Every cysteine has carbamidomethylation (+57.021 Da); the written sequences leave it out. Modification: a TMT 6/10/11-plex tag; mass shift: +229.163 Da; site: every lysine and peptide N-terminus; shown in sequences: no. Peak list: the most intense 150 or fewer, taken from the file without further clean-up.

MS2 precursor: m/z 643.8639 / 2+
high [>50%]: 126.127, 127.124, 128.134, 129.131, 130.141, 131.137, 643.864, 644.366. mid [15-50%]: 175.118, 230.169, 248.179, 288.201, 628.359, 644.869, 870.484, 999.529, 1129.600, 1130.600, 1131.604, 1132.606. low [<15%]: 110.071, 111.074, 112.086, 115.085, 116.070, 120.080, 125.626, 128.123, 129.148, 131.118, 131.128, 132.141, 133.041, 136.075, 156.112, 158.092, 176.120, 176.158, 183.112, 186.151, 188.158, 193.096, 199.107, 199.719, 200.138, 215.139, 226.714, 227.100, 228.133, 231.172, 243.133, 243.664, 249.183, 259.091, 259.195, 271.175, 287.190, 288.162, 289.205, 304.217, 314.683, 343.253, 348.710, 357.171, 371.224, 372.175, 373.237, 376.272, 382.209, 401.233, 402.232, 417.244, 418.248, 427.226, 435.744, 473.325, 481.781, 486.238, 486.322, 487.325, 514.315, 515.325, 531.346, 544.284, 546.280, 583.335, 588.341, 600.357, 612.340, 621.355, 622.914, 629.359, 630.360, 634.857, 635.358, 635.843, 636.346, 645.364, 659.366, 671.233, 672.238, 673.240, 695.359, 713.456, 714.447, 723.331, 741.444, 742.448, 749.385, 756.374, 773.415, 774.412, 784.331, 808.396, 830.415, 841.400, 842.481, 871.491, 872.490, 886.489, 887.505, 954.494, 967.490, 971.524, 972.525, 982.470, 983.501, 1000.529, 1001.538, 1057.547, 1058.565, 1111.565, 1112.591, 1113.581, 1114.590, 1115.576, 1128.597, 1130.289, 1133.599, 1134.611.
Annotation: 175.118 is y1; 288.201 is y2; 417.244 is y3; 546.280 is y4; 659.366 is y5; 773.415 is y6; 886.489 is y7; 287.190 is b1; 401.233 is b2; 514.315 is b3; 628.359 is b4; 741.444 is b5; 870.484 is b6; 999.529 is b7; 1112.591 is b8; 158.092 is y1-NH3; 271.175 is y2-NH3; 756.374 is y6-NH3; 983.501 is y8-NH3; 259.195 is a1; 373.237 is a2; 486.322 is a3; 600.357 is a4; 713.456 is a5; 842.481 is a6; 971.524 is a7; 634.857 is p-H2O++; 635.358 is p-NH3++; 643.864 is p++; 200.138 is int. NI-CO; 215.139 is int. IE-CO; 228.133 is int. NI; 243.133 is int. IE; 259.091 is int. EE; 357.171 is int. NIE; 372.175 is int. IEE; 112.086 is Imm-R-NH3; 230.169 is intact tag; 126.127 is tag reporter; 127.124 is tag reporter; 128.123 is tag reporter; 128.134 is tag reporter; 129.131 is tag reporter; 130.141 is tag reporter; 131.137 is tag reporter; 132.141 is tag reporter M+1; 176.120 is y1 M+1; 231.172 is intact tag M+1; 289.205 is y2 M+1; 402.232 is b2 M+1; 418.248 is y3 M+1; 487.325 is a3 M+1; 515.325 is b3 M+1; 629.359 is b4 M+1; 630.360 is b4 M+2; 644.366 is p++ M+1; 644.869 is p++ M+2; 645.364 is p++ M+3; 714.447 is a5 M+1; 742.448 is b5 M+1; 774.412 is y6 M+1; 871.491 is b6 M+1; 872.490 is b6 M+2; 887.505 is y7 M+1; 972.525 is a7 M+1; 1000.529 is b7 M+1; 1001.538 is b7 M+2; 1113.581 is b8 M+1; 1114.590 is b8 M+2; 1115.576 is b8 M+3
Possible peptides:
- GNINIEELR - 99%
Modified residues: only the fixed ones | Formula: C52[13C]4H96N15[15N]O18 | Precursor mass error: -4.7 ppm | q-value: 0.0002 | Residues whose order the peaks leave open: none

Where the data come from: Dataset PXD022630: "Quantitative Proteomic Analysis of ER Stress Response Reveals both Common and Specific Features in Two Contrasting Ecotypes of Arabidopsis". Sample origin: Arabidopsis thaliana. Sample details: material: whole seedlings. The proteins had been digested by trypsin. Peptides were fragmented with HCD and the spectra were recorded on Q Exactive.